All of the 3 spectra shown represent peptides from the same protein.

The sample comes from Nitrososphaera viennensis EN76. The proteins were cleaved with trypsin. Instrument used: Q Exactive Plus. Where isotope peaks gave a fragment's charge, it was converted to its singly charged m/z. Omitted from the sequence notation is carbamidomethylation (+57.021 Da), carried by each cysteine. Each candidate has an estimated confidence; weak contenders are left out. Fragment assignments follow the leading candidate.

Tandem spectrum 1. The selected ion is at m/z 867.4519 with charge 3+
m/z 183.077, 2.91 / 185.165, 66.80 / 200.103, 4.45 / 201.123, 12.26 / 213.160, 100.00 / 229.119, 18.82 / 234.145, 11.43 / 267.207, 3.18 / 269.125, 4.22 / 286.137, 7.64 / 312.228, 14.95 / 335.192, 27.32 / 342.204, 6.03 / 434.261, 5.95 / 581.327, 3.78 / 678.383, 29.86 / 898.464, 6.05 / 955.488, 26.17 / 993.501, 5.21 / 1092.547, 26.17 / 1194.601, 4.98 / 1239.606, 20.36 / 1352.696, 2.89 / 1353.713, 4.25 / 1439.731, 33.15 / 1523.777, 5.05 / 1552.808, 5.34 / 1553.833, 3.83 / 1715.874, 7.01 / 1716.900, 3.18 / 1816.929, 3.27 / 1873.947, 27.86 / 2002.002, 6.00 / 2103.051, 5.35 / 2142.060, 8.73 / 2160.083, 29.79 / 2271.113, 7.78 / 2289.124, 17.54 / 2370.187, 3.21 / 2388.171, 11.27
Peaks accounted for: 213.160 = b2; 185.165 = a2; 1439.731 = y13; 678.383 = y6; 2160.083 = y20; 1873.947 = y17; 335.192 = y3; 955.488 = y9; 1092.547 = y10; 1239.606 = y11; 229.119 = internal-VE; 2289.124 = y21; 312.228 = b3; 201.123 = internal-LS; 234.145 = y2; 2388.171 = y22; 2142.060 = y20-18; 2271.113 = y21-18; 286.137 = internal-VEG; 1715.874 = y15; 898.464 = y8; 342.204 = internal-LVE; 2002.002 = y18; 434.261 = y4; 2103.051 = y19; 1552.808 = y14; 1194.601 = y22(2+); 581.327 = y5; 1816.929 = y16; 2370.187 = y22-18; 1352.696 = y12
Peptide call: VLVEGTQGTYLSLFHGGYPFVTSK
Probability: 0.99

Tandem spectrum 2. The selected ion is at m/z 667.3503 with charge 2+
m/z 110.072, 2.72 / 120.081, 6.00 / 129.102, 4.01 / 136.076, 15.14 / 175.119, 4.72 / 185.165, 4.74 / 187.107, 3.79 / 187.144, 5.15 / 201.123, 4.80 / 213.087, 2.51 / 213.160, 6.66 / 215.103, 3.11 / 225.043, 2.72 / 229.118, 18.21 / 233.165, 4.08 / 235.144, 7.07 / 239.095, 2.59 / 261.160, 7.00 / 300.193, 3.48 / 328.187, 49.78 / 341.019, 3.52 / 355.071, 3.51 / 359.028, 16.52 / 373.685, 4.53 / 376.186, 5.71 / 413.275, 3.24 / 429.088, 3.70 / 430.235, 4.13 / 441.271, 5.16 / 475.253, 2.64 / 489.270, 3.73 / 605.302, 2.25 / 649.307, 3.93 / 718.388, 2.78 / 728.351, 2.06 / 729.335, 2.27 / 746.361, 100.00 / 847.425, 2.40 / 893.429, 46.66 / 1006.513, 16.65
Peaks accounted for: 746.361 = y7; 328.187 = b3; 893.429 = y8; 229.118 = b2; 1006.513 = y9; 261.160 = internal-LF; 213.160 = internal-VL; 120.081 = Imm-F; 441.271 = b4; 201.123 = a2; 185.165 = internal-VL-28; 175.119 = y1; 373.685 = y7(2+); 233.165 = internal-LF-28; 649.307 = y6; 187.107 = internal-DV-28; 300.193 = a3; 413.275 = a4; 215.103 = internal-DV; 475.253 = internal-DVLF; 729.335 = y7-17; 728.351 = y7-18
Peptide call: LDVLFPSCAGVR
Probability: 0.99

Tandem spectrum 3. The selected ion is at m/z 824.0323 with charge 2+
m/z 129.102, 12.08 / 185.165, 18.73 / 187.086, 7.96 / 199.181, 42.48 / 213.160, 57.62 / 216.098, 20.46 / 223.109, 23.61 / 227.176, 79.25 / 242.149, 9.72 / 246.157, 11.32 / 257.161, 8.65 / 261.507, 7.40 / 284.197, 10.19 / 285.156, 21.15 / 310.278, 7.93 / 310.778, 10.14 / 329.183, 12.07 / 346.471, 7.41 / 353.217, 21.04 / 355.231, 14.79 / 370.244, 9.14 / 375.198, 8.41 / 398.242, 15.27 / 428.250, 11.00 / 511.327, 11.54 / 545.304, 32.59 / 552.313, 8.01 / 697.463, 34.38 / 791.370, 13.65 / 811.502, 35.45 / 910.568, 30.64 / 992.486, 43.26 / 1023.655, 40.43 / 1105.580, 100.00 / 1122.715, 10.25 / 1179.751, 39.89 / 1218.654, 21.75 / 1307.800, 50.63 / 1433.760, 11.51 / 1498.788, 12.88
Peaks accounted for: 227.176 = b2; 1307.800 = y13; 199.181 = a2; 1023.655 = y9; 1179.751 = y11; 811.502 = y7; 697.463 = y6; 910.568 = y8; 285.156 = internal-GAGV; 355.231 = internal-LIGA; 129.102 = y1-18; 1122.715 = y10; 284.197 = internal-LIG; 242.149 = internal-IGA
Peptide call: LLIGAGVLVNPQVLLK
Probability: 0.99

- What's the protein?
  Adenylosuccinate synthetase (purA, A0A060HL88).

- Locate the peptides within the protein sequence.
  LLIGAGVLVNPQVLLK (68-83), VLVEGTQGTYLSLFHGGYPFVTSK (170-193), LDVLFPSCAGVR (282-293).

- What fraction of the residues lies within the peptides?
  Coverage 16% (52/334 residues).